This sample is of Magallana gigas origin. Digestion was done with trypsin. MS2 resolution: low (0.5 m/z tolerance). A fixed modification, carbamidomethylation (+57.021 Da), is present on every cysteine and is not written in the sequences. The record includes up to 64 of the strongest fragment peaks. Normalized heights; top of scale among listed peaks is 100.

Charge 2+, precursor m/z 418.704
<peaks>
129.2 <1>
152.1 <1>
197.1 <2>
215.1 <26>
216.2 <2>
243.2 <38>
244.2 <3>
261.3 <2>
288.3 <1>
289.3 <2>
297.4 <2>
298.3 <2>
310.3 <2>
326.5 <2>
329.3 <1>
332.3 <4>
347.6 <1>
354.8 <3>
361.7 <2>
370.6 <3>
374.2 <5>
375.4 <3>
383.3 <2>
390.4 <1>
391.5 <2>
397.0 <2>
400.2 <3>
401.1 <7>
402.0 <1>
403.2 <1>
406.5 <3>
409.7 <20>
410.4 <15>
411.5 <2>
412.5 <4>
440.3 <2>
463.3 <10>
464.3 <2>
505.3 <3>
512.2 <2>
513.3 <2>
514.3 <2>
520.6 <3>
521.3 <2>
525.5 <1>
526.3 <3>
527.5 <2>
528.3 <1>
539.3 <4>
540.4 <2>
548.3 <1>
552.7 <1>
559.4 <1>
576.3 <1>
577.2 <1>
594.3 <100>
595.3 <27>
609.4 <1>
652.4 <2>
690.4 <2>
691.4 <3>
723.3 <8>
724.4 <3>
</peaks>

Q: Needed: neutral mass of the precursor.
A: A neutral mass of 835.393 Da follows from (m/z − 1.00728) × 2.

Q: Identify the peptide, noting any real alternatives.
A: {"LEMMANK": "high, 99%"}

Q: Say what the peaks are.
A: y5 594.3 | b2 243.2 | y5 isotope 595.3 | a2 215.1 | parent-H2O^2+ 409.7 | y4 463.3 | y6 723.3 | b3 374.2 | y3 332.3 | y6 isotope 724.4 | b4 505.3 | b6 690.4 | y4 isotope 464.3

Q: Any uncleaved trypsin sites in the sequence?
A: None present.

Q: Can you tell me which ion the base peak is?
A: The annotation at m/z 594.3 is y5, which stands for the last 5 residues (MMANK), charge 1+.